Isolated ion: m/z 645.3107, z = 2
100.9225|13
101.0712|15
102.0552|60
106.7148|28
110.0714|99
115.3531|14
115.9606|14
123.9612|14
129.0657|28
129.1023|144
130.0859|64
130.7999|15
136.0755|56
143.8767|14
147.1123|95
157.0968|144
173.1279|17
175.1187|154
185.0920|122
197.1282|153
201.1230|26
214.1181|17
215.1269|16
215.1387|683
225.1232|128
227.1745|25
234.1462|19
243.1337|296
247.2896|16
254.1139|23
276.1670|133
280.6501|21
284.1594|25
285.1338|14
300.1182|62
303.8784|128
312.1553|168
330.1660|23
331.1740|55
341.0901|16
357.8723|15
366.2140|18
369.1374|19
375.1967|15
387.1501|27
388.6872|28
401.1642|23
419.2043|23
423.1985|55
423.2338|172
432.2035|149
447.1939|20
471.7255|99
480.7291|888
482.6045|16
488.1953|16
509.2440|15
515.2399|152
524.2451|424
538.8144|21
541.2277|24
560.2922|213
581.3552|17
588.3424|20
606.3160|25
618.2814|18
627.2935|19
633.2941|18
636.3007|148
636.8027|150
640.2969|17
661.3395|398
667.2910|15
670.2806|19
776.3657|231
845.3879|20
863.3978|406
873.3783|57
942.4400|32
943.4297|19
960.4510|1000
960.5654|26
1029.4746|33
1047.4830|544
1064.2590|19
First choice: ELSPSDTHFTR, 99%
Mods: none | Theoretical neutral mass: 1288.6048 Da | Matched intensity: 84% | Bond coverage: 9 of 10 | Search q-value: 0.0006 | Source protein: Fibronectin type III and SPRY domain-containing protein 2 (FSD2, A1L4K1) | Protein's organism: Homo sapiens | Precursor neutral mass: 1288.607 Da
Annotation:
175.1187 → y1
276.1670 → y2
423.2338 → y3
560.2922 → y4
661.3395 → y5
331.1740 → y5²⁺
776.3657 → y6
388.6872 → y6²⁺
863.3978 → y7
432.2035 → y7²⁺
960.4510 → y8
480.7291 → y8²⁺
1047.4830 → y9
524.2451 → y9²⁺
243.1337 → b2
330.1660 → b3
845.3879 → y7-H2O
423.1985 → y7-H2O²⁺
942.4400 → y8-H2O
943.4297 → y8-NH3
471.7255 → y8-H2O²⁺
1029.4746 → y9-H2O
515.2399 → y9-H2O²⁺
225.1232 → b2-H2O
312.1553 → b3-H2O
102.0552 → a1
215.1387 → a2
636.3007 → parent-H2O²⁺
157.0968 → int(SP-CO)
173.1279 → int(LS-CO)
185.0920 → int(SP)
201.1230 → int(LS)
285.1338 → int(HF)
300.1182 → int(PSD)
387.1501 → int(SPSD)
401.1642 → int(PSDT)
110.0714 → immonium H
636.8027 → parent-H2O²⁺ isotope

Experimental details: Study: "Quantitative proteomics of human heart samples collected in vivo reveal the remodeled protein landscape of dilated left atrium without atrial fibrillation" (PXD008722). The material is from Homo sapiens. Sample conditions: material: right atrium biopsy; clinical group: mitral valve regurgitation; fraction: 8. Proteins were subjected to digestion with trypsin. The spectra come from Q Exactive, and fragmentation was by HCD.